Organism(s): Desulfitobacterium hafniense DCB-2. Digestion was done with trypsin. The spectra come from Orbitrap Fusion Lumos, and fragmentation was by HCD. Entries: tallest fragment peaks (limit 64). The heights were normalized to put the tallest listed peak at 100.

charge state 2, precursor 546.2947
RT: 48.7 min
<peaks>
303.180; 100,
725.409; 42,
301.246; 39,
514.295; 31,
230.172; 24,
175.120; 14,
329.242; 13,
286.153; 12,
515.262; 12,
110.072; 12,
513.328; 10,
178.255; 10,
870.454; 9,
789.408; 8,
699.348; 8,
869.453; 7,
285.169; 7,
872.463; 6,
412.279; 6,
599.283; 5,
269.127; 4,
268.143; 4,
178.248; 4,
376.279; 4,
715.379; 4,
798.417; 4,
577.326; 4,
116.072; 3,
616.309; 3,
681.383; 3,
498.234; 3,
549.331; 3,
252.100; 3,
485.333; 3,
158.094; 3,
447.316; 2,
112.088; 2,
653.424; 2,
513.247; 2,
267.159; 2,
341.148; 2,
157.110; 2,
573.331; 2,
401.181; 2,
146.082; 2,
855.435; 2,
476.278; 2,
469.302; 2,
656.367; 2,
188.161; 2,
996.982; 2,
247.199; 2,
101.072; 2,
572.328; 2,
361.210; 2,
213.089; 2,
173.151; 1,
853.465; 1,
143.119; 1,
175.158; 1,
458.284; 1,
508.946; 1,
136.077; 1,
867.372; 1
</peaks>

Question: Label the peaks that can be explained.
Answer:
175.120 y1
303.180 y2
515.262 y4
616.309 y5
329.242 b1
476.278 b2
577.326 b3
789.408 b5
157.110 y1-H2O
158.094 y1-NH3
285.169 y2-H2O
286.153 y2-NH3
401.181 y3-NH3
498.234 y4-NH3
599.283 y5-NH3
699.348 y6-CH4SO
412.279 b2-CH4SO
513.328 b3-CH4SO
656.367 b4-H2O
725.409 b5-CH4SO
853.465 b6-CH4SO
301.246 a1
549.331 a3
514.295 p-CH4SO++
213.089 internal-PD
341.148 internal-PDQ
101.072 Q immonium
112.088 R-NH3 immonium
230.172 tag ion

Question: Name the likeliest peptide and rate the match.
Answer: [TMT6plex]-VM[Oxidation]TPDQR - secure